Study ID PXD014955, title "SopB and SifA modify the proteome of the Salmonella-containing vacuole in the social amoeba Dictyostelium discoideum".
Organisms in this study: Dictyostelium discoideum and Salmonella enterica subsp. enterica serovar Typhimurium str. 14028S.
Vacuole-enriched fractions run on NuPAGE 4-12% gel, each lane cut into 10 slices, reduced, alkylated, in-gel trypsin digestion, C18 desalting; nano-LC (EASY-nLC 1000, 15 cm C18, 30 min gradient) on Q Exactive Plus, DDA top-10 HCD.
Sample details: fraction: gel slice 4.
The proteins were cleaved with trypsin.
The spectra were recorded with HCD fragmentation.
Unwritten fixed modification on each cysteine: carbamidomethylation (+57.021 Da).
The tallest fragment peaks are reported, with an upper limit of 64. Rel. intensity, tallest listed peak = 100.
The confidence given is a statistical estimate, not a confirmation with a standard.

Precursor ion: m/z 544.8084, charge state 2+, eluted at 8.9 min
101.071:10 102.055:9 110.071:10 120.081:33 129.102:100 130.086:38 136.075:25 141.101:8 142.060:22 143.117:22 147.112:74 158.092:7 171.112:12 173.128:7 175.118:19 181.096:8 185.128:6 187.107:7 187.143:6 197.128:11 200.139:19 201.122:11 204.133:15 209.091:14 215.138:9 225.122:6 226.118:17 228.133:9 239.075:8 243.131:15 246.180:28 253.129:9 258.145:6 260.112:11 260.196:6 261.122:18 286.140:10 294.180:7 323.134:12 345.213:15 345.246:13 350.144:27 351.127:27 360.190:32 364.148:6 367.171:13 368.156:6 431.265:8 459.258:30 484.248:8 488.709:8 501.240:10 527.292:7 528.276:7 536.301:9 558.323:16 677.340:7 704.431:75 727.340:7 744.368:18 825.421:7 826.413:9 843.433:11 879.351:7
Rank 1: [Formyl]-NNKPYVVVK (fairly confident)
Modified residues: formylation on the N-terminus
Monoisotopic mass: 1087.6026 Da
Precursor mass error: -0.3 ppm
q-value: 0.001
Protein: Luminal-binding protein 2 (bip2, Q8T869)
Annotated peaks:
147.112: y1
246.180: y2
345.246: y3
704.431: y6
744.368: b6
843.433: b7
129.102: y1-H2O
130.086: y1-NH3
239.075: b2-H2O
367.171: b3-H2O
368.156: b3-NH3
727.340: b6-NH3
825.421: b7-H2O
826.413: b7-NH3
360.190: internal PYV
459.258: internal PYVV
558.323: internal PYVVV
136.075: imm Y